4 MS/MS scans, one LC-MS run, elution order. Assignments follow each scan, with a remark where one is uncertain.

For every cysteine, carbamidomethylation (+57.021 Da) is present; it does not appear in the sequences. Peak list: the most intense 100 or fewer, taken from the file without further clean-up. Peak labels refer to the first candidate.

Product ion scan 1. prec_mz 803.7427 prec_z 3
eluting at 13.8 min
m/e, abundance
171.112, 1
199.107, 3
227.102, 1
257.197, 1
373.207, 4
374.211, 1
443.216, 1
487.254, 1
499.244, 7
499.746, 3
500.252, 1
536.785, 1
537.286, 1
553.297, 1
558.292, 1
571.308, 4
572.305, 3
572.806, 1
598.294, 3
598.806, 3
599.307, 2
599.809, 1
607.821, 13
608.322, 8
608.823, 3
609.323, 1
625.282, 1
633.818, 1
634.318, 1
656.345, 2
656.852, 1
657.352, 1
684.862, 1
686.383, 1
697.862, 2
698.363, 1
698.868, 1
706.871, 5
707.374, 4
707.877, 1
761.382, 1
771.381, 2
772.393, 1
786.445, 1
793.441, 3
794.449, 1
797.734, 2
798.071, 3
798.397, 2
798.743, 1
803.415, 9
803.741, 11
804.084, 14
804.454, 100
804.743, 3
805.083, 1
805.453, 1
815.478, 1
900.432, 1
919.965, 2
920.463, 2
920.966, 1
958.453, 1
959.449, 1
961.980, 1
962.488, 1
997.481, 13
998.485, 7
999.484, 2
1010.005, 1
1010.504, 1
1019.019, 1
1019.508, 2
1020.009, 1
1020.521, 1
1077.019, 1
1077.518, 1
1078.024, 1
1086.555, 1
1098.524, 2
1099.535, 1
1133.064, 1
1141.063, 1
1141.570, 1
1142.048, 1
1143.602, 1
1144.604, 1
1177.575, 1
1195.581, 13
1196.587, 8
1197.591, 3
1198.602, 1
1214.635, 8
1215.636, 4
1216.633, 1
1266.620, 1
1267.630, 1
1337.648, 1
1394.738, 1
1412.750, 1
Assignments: -
Possible peptides: unassigned

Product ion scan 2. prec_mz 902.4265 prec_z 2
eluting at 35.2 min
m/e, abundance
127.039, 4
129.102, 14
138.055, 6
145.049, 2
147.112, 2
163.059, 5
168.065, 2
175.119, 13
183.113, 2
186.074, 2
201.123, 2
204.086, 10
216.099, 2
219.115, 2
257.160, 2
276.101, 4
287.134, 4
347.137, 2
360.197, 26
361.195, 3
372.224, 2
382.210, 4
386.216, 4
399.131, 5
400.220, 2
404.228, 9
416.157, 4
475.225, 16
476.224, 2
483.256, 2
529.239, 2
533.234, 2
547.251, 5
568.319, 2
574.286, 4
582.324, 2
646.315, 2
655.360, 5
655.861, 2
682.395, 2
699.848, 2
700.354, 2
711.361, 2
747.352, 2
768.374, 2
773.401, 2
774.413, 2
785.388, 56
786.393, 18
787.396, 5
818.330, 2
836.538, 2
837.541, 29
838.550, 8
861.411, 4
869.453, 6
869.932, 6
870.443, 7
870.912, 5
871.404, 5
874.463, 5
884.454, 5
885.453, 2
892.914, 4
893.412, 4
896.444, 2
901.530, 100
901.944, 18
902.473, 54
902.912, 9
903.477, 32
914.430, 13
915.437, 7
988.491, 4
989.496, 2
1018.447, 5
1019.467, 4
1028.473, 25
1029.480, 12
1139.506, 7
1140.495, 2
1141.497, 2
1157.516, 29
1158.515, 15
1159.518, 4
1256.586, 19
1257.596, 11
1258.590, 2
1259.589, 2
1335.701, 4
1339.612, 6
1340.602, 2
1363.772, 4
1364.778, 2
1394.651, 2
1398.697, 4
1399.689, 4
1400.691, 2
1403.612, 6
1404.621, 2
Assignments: -
Possible peptides: no peptide assigned
Several fragments fit a peptide of similar m/z: LSAGAM[Oxidation]VENEPNVDGQR, charge 2, m/z 901.92; its peaks: 175.119 is y1; 201.123 is b2; 360.197 is y3; 400.220 is b5; 475.225 is y4; 547.251 is b6; 785.388 is y7; 914.430 is y8; 1018.447 is b10; 1028.473 is y9; 1157.516 is y10; 1256.586 is y11

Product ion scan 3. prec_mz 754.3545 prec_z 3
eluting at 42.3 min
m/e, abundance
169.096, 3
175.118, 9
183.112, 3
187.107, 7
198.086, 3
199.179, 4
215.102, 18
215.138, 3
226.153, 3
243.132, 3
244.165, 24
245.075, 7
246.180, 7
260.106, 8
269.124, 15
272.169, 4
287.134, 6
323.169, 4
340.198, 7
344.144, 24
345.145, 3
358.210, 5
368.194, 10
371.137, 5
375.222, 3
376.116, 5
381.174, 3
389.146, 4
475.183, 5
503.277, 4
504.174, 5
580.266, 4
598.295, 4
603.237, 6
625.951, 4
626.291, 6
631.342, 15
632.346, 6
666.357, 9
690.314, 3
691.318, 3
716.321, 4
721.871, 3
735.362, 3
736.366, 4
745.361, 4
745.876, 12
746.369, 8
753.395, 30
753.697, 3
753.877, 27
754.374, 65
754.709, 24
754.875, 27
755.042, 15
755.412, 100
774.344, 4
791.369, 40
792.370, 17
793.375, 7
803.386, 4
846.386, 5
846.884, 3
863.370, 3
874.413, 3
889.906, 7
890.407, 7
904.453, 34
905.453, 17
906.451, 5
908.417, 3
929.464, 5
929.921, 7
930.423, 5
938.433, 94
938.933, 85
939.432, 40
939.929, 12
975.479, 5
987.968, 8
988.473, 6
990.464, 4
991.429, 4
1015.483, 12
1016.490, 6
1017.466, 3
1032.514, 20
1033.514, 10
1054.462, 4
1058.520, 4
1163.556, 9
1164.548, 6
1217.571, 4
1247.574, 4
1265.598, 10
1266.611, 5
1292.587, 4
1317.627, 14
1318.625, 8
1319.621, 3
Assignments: -
Possible peptides: unassigned
Several fragments fit a peptide of similar m/z: VDEMQICGAQEVK, charge 2, m/z 753.85; its peaks: 215.102 is b2; 246.180 is y2; 344.144 is b3; 375.222 is y3; 475.183 is b4; 631.342 is y6; 791.369 is y7; 904.453 is y8; 1032.514 is y9; 1163.556 is y10

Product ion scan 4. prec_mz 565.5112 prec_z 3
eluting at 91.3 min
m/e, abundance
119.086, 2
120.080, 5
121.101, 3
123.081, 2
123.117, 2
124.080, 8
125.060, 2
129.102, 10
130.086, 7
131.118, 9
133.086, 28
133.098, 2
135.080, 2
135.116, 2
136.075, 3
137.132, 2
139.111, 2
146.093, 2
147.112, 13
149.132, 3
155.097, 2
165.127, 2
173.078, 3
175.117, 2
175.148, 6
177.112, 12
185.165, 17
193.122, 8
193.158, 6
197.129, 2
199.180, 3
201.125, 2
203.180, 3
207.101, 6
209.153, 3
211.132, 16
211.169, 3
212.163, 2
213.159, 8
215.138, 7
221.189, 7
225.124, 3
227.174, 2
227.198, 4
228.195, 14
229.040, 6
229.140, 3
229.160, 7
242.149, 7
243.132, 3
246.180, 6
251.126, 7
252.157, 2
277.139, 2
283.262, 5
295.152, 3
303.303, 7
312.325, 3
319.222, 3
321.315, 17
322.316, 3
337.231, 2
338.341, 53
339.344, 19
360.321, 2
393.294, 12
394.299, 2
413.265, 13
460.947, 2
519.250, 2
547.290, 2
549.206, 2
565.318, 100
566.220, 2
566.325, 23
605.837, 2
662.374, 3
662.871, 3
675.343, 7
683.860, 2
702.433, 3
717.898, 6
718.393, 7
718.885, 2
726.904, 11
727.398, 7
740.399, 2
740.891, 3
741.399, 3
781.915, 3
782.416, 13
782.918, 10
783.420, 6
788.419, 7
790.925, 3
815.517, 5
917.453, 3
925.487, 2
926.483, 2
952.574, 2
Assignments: -
Possible peptides: unidentified

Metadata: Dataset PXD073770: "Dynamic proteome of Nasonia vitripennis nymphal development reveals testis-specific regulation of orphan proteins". Sample source (organism): Nasonia vitripennis. Enzyme used for proteolysis: trypsin. The mass spectrometer was Q Exactive HF.